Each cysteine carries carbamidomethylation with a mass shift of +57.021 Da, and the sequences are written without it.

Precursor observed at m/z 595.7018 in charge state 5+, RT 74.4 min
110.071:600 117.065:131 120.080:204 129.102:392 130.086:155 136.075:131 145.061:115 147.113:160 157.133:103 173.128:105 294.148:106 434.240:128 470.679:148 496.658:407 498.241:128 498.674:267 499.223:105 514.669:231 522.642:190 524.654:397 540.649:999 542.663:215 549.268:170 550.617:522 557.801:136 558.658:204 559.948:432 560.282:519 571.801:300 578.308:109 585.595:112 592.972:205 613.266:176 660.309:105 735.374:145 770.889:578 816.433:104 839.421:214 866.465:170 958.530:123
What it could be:
1. RTVNKVCFHPTEAHVLLSGSQDGFM(ox)K	0.90
Chemical formula: C129H204N38O39S2
Calculated monoisotopic mass: 2973.4589 Da
Mass error: +4.6 ppm
Bond coverage: 9 of 25
From protein: GATOR2 complex protein WDR24 (WDR24, Q96S15)
Organism: Homo sapiens
Peak assignments: {"y_1": 147.113, "y_2": 294.148, "y_4": 498.241, "y_5": 613.266, "b_9^2+": 571.801, "b_12^2+": 735.374, "b_13^2+": 770.889, "b_14^2+": 839.421, "b_14^3+": 559.948, "b_15^3+": 592.972, "y_1-18": 129.102, "y_1-17": 130.086, "y_4-64": 434.240, "y_5-64": 549.268, "immonium H": 110.071, "immonium F": 120.080, "b_14^3+ isotope": 560.282}

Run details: The biological source of the sample is Homo sapiens. The digestion used trypsin. MS/MS on Orbitrap Fusion Lumos, fragmentation by HCD.